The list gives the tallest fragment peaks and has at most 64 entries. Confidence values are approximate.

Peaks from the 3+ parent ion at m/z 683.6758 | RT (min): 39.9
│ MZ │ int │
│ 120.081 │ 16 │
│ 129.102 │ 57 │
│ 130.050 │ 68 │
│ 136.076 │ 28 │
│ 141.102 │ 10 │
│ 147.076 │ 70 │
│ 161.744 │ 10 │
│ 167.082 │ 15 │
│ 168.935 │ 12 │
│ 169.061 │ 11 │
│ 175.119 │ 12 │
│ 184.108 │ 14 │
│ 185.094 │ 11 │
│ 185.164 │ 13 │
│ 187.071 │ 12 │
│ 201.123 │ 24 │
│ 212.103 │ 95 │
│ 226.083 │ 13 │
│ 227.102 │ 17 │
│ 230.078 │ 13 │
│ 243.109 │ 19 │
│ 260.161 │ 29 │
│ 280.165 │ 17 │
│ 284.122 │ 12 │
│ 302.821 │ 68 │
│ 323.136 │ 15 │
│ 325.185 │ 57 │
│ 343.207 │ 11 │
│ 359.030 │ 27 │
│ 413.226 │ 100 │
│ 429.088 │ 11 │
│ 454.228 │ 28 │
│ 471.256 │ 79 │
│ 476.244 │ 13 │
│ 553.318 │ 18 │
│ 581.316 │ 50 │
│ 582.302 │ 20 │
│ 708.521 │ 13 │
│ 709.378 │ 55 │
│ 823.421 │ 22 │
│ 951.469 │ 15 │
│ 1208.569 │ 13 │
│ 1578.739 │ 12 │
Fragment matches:
y1 147.076
y2 260.161
y4 471.256
b4 413.226
b6 581.316
b7 709.378
b8 823.421
b9 951.469
b9 2+ 476.244
b12 1208.569
b16 1578.739
y1-NH3 130.050
y4-NH3 454.228
a6 553.318
internal EG-H2O 169.061
internal NP-CO 184.108
internal EG 187.071
internal NP 212.103
internal EP 227.102
internal QN 243.109
internal GEP 284.122
internal PNL 325.185
Proposed sequence: RAANPAQNQAEGLAGEPNLQ, 90%
Mods: none
Molecular formula: C84H137N29O31
Precursor error: +1.0 ppm
From protein: Uncharacterized protein (AFUA_1G16450, Q4WRF9)
Specificity: one end was not made by the enzyme
Residues the ladder does not order: R1-N4, P5-A6, A10-G12, L13-E16, P17-N18

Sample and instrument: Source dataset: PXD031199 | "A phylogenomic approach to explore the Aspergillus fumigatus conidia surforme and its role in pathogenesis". Sample conditions: material: conidial surface peptides (trypsin shaving); medium: potato dextrose agar. Digestion was done with trypsin. MS used: Q Exactive HF.